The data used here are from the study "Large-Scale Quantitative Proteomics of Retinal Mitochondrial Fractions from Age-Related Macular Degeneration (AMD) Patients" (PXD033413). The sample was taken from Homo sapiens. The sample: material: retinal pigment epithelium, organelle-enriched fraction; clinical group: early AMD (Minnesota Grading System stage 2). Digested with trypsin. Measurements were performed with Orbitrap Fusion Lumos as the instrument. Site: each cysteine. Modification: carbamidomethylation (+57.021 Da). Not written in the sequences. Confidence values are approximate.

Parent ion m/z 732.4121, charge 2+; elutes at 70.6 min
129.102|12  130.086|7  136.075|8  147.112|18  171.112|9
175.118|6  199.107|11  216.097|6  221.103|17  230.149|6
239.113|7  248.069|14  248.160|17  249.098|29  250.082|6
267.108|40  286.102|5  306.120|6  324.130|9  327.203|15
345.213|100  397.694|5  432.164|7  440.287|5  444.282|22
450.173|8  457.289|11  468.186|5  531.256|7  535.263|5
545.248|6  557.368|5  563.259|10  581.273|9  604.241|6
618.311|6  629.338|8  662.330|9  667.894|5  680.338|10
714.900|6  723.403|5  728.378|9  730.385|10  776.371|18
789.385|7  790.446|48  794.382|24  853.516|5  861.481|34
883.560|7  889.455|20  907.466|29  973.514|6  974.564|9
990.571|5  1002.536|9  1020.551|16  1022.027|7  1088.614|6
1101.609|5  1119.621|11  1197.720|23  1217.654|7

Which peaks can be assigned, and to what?
y1 (147.112), y2 (248.160), y3 (345.213), y4 (444.282), y5 (557.368), y8 (883.560), y12 (1197.720), y13++ (667.894), b2 (267.108), b3 (324.130), b5 (468.186), b6 (581.273), b7 (680.338), b8 (794.382), b8++ (397.694), b9 (907.466), b10 (1020.551), b11 (1119.621), y1-H2O (129.102), y1-NH3 (130.086), y2-H2O (230.149), y3-H2O (327.203), b2-H2O (249.098), b3-H2O (306.120), b5-H2O (450.173), b6-H2O (563.259), b7-H2O (662.330), b8-H2O (776.371), b9-H2O (889.455), b10-H2O (1002.536), b11-H2O (1101.609), a2 (239.113), p-H2O++ (723.403), int PT-CO (171.112), int PT (199.107), int IVNI (440.287)

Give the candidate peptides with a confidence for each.
EHGGSIVNIIVPTK (very high)
Apparently also in the isolation window: SCENLAPFNTALK [z=2] - b2 (248.069), b5 (604.241), y7 (790.446), y8 (861.481), y9 (974.564), y10 (1088.614), y11 (1217.654)